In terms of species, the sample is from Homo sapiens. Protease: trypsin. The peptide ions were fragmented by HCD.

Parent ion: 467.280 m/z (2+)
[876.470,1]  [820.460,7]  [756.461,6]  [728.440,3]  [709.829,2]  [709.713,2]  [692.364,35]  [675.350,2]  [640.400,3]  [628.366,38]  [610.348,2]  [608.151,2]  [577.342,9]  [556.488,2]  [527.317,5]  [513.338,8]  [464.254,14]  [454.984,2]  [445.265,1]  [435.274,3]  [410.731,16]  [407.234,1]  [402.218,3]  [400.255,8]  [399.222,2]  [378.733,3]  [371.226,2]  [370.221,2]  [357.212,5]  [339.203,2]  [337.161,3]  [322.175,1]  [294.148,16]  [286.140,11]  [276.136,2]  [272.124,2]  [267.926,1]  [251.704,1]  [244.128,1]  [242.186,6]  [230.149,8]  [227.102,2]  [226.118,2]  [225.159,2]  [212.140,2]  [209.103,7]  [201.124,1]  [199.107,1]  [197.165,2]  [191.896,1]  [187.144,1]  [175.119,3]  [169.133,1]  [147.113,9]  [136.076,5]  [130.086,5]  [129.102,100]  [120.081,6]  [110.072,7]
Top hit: LKDLGIM[+15.9949]K [0.90]
Modifications: oxidation on M7; Elemental formula: C41H76N10O12S; Explained intensity: 81%; Observed mass: 932.545 Da; Order not shown by the fragments: none
Identified fragments: 147.113 (y1), 294.148 (y2), 407.234 (y3), 464.254 (y4), 577.342 (y5), 692.364 (y6), 820.460 (y7), 410.731 (y7++), 242.186 (b2), 357.212 (b3), 527.317 (b5), 640.400 (b6), 129.102 (y1-H2O), 130.086 (y1-NH3), 230.149 (y2-CH4SO), 276.136 (y2-H2O), 400.255 (y4-CH4SO), 513.338 (y5-CH4SO), 628.366 (y6-CH4SO), 756.461 (y7-CH4SO), 378.733 (y7-CH4SO++), 402.218 (y7-NH3++), 225.159 (b2-NH3), 339.203 (b3-H2O), 435.274 (prec-CH4SO++), 286.140 (DLG internal), 399.222 (DLGI internal)